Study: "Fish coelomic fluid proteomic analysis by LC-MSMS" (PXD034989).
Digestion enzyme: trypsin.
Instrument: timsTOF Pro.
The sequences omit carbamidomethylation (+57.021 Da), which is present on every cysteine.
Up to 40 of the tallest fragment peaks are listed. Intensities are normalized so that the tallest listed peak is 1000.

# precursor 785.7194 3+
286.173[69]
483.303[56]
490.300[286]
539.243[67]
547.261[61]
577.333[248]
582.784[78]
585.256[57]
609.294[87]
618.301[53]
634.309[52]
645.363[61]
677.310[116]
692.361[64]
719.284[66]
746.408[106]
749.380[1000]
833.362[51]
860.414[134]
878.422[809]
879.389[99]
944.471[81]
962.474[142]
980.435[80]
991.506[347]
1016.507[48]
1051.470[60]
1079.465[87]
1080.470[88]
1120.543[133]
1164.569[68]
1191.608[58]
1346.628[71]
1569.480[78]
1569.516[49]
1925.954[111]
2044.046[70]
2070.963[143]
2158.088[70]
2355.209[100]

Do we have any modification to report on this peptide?
The answer is no.

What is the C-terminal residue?
Residue: lysine (K).

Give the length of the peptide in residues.
Number of residues: 22.

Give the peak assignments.
490.300 = y4, 577.333 = y5 +S, 692.361 = y6 +D, 749.380 = y7 +G, 878.422 = y8 +E, 991.506 = y9 +L, 1120.543 = y10 +E, 1191.608 = y11 +A, 286.173 = b3 +IAT, 645.363 = b6 +PVY, 746.408 = b7 +T, 962.474 = b9 +TD, 1164.569 = b11 +MA, 860.414 = y8-H2O, 944.471 = b9-H2O, 1346.628 = b13-H2O, 677.310 = int(PVYTTD)

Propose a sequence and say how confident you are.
{"IATPVYTTDMAAELEGDSPVFK": "very strong, 99%"}

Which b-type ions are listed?
b3, b6, b7, b9 and b11.